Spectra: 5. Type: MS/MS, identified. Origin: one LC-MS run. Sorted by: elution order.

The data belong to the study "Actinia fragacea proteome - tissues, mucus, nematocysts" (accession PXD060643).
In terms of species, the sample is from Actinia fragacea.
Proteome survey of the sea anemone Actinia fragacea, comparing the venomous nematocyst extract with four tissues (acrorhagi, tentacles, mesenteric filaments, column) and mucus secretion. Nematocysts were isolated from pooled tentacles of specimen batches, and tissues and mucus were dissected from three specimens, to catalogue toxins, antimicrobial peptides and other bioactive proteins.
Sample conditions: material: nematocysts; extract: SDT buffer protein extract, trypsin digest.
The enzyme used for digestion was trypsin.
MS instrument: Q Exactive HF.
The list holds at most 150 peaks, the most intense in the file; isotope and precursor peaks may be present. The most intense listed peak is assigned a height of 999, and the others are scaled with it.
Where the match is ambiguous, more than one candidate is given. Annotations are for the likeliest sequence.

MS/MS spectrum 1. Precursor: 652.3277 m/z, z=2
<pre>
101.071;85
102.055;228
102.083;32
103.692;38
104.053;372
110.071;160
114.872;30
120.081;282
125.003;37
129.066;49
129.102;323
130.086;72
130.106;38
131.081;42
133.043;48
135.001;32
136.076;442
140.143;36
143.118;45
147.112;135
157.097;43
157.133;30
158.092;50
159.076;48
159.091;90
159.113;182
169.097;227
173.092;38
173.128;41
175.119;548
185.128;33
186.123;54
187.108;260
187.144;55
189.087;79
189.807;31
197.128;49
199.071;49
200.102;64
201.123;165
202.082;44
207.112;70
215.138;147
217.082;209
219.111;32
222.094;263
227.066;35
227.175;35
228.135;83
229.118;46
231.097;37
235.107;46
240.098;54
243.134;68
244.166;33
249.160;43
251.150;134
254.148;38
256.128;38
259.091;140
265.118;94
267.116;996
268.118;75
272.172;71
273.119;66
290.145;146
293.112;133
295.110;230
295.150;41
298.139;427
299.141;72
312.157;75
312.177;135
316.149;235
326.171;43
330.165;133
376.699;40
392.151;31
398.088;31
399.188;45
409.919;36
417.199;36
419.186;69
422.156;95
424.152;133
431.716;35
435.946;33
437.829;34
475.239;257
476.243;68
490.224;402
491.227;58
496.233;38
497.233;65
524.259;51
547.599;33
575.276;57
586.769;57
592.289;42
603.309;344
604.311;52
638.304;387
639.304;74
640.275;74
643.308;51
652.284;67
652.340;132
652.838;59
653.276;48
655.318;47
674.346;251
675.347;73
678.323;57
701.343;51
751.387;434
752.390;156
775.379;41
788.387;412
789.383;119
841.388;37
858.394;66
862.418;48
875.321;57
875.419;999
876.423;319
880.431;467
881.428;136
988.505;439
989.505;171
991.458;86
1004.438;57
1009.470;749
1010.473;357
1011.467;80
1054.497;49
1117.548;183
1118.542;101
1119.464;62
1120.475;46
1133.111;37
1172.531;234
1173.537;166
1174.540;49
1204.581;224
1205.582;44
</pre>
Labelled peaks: 102.055 E immonium, 158.092 y1-NH3, 159.113 a2, 169.097 b2-H2O, 175.119 y1, 187.108 b2, 273.119 y2-NH3, 290.145 y2, 298.139 b3-H2O, 299.141 b3-H2O isotope, 312.157 internal SEL-H2O, 316.149 b3, 330.165 internal SEL, 417.199 internal SELS, 419.186 y3, 490.224 y4, 491.227 y4 isotope, 603.309 y5, 604.311 y5 isotope, 674.346 y6, 675.347 y6 isotope, 701.343 b7, 788.387 y7, 789.383 y7 isotope, 858.394 y8-NH3, 875.419 y8, 876.423 y8 isotope, 988.505 y9, 989.505 y9 isotope, 1117.548 y10, 1118.542 y10 isotope, 1204.581 y11, 1205.582 y11 isotope
Leading candidate: VSELSNALAEDR
Confidence in the match: very strong
Probable co-eluting peptide: MYEELYYHR, charge 2, m/z 652.29; its peaks: 295.110 b2, 312.177 y2, 424.152 b3, 475.239 y3, 638.304 y4, 751.387 y5, 880.431 y6, 1009.470 y7, 1172.531 y8

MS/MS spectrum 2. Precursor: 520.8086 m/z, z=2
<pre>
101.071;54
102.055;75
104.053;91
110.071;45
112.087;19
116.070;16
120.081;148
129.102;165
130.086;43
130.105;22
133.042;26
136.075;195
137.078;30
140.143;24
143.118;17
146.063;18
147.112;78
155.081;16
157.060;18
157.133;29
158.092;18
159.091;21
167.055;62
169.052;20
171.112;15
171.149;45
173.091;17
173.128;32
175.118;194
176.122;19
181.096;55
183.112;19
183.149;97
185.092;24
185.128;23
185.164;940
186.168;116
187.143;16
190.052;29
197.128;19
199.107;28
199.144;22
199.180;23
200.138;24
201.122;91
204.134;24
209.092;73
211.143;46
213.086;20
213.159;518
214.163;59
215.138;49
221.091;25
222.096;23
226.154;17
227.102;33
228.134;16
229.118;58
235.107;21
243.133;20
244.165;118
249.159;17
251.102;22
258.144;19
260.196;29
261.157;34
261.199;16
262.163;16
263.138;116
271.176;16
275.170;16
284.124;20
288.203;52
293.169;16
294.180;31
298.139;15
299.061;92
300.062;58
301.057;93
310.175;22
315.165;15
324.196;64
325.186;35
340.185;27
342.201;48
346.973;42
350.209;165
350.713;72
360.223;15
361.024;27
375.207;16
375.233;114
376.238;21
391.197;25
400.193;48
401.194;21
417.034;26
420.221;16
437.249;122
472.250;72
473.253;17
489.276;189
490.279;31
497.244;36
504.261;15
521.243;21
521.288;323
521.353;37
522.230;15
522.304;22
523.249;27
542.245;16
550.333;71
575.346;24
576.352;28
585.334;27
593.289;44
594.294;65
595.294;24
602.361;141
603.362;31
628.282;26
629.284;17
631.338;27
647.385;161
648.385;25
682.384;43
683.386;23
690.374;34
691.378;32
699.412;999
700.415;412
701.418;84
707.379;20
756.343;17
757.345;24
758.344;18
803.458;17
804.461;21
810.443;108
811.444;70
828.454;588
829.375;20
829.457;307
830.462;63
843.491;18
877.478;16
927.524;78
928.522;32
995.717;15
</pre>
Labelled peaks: 102.055 E immonium, 112.087 R-NH3 immonium, 158.092 y1-NH3, 173.128 internal SL-CO, 175.118 y1, 176.122 y1 isotope, 183.112 internal SL-H2O, 183.149 internal PL-CO, 185.164 a2, 186.168 a2 isotope, 199.107 internal EP-CO, 200.138 internal LN-CO, 201.122 internal SL, 209.092 internal EP-H2O, 211.143 internal PL, 213.159 b2, 214.163 b2 isotope, 227.102 internal EP, 228.134 internal LN, 229.118 internal VE, 271.176 y2-NH3, 288.203 y2, 293.169 y5-NH3^2, 315.165 internal LNS, 325.186 internal PLN, 340.185 internal EPL, 342.201 b3, 350.209 y6^2, 350.713 y6^2 isotope, 375.233 y3, 376.238 y3 isotope, 472.250 y4-NH3, 473.253 y4-NH3 isotope, 489.276 y4, 490.279 y4 isotope, 585.334 y5-NH3, 602.361 y5, 603.362 y5 isotope, 682.384 y6-NH3, 683.386 y6-NH3 isotope, 699.412 y6, 700.415 y6 isotope, 701.418 y6 2nd isotope, 810.443 y7-H2O, 811.444 y7-H2O isotope, 828.454 y7, 829.457 y7 isotope, 830.462 y7 2nd isotope, 927.524 y8, 928.522 y8 isotope
Leading candidate: LVEPLNSLR
Confidence in the match: very strong

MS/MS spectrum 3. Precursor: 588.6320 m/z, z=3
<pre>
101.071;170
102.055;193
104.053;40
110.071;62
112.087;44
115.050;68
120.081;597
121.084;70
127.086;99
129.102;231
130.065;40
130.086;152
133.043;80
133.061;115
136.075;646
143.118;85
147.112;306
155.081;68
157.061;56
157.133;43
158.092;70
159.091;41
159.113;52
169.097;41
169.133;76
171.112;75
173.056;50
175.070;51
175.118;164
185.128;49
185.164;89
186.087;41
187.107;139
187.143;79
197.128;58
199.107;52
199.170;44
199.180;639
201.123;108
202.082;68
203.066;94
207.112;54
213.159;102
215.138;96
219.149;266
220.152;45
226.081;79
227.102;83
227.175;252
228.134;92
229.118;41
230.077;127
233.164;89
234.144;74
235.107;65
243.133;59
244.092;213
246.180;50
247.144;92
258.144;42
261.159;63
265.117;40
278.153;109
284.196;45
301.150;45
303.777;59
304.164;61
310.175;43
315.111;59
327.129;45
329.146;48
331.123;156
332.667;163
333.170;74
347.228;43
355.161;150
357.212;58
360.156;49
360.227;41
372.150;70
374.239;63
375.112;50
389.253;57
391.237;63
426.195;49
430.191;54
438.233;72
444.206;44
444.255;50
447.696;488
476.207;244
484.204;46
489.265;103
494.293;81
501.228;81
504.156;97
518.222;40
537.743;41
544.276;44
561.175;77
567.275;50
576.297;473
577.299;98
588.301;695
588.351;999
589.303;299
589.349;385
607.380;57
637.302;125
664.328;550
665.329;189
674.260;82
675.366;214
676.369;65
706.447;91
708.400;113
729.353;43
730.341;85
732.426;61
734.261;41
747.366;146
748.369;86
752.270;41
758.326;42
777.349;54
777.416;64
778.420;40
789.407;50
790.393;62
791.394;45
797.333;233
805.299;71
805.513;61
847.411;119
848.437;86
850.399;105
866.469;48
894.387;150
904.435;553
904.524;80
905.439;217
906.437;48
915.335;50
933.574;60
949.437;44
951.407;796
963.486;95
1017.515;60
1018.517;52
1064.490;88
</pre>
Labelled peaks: 101.071 Q immonium, 102.055 E immonium, 120.081 F immonium, 121.084 F immonium isotope, 129.102 y1-H2O, 130.086 y1-NH3, 147.112 y1, 219.149 a2, 220.152 a2 isotope, 228.134 internal LGG, 230.077 internal GGD, 246.180 y2, 247.144 b2, 258.144 internal GLS, 304.164 b3, 329.146 internal GGDV, 331.123 internal SNE, 357.212 y3-NH3, 374.239 y3, 430.191 internal VSDQ, 444.206 y9-NH3^2, 489.265 y4, 576.297 y5, 577.299 y5 isotope, 675.366 y6, 676.369 y6 isotope, 729.353 b7-H2O, 730.341 b7-NH3, 747.366 b7, 748.369 b7 isotope, 790.393 y7, 791.394 y7 isotope, 847.411 y8, 904.435 y9, 905.439 y9 isotope, 906.437 y9 2nd isotope, 1017.515 y10, 1018.517 y10 isotope
Leading candidate: FVGLSNELGGDVSDQVK
Confidence in the match: very strong

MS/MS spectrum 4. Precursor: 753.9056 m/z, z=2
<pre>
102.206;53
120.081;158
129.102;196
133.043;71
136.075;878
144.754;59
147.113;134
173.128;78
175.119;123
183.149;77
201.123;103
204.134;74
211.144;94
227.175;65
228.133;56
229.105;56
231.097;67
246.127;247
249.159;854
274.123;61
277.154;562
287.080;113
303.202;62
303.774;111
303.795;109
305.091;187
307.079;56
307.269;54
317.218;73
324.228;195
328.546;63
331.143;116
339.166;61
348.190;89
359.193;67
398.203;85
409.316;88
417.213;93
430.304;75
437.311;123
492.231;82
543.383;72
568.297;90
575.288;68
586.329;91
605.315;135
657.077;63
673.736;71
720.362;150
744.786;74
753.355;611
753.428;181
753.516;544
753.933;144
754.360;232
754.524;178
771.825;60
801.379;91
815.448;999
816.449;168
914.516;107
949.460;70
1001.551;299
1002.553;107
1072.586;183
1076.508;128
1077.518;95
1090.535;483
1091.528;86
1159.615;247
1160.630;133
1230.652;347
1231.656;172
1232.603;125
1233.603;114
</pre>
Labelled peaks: 129.102 y1-H2O, 136.075 Y immonium, 147.113 y1, 183.149 internal PI-CO, 211.144 internal PI, 227.175 internal IL, 231.097 internal ET, 249.159 a2, 277.154 b2, 324.228 internal PIL, 348.190 b3, 359.193 y3-H2O, 417.213 b4-H2O, 492.231 y4, 568.297 internal PILDE, 575.288 b6-H2O, 605.315 y5, 815.448 y7, 816.449 y7 isotope, 914.516 y8, 1001.551 y9, 1002.553 y9 isotope, 1072.586 y10, 1159.615 y11, 1230.652 y12, 1231.656 y12 isotope
Leading candidate: YLASASVPILDETK
Confidence in the match: very strong

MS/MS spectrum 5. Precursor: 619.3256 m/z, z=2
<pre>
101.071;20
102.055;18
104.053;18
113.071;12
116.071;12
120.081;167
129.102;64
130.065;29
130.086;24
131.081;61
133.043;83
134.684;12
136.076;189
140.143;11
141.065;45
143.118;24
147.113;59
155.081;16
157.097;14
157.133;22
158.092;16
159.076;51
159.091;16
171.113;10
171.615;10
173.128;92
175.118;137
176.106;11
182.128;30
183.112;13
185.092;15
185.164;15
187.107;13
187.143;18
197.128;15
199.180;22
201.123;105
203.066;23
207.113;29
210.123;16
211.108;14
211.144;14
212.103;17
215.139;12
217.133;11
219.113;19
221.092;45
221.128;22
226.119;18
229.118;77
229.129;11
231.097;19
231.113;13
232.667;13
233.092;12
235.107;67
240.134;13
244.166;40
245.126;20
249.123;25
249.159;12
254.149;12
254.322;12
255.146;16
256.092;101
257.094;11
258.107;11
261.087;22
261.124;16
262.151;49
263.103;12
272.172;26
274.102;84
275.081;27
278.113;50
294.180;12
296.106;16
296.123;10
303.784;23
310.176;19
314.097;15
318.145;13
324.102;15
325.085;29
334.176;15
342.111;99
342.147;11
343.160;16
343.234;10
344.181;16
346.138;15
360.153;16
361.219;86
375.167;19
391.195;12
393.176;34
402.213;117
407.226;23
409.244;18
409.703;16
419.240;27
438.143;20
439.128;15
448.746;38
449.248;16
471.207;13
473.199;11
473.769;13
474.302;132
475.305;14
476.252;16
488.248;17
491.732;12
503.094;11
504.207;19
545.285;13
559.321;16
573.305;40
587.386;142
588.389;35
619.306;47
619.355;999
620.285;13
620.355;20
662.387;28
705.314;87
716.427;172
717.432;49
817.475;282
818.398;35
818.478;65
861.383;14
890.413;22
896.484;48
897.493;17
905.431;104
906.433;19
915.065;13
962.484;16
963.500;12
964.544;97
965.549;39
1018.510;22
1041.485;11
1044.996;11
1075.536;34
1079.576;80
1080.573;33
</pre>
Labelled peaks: 102.055 E immonium, 120.081 F immonium, 131.081 a2, 141.065 b2-H2O, 158.092 y1-NH3, 159.076 b2, 175.118 y1, 187.107 internal VS, 203.066 internal SD, 221.128 internal FT-CO, 231.097 internal TE, 231.113 internal FT-H2O, 235.107 internal DF-CO, 245.126 y2-NH3, 249.123 internal FT, 256.092 b3-H2O, 257.094 b3-H2O isotope, 262.151 y2, 263.103 internal DF, 274.102 b3, 344.181 internal TEL, 361.219 y3, 409.244 y7^2, 473.769 y8-H2O^2, 474.302 y4, 475.305 y4 isotope, 504.207 b5-H2O, 587.386 y5, 588.389 y5 isotope, 716.427 y6, 717.432 y6 isotope, 817.475 y7, 818.478 y7 isotope, 964.544 y8, 965.549 y8 isotope, 1079.576 y9, 1080.573 y9 isotope
Leading candidate: ASDFTELIVSR
Confidence in the match: very strong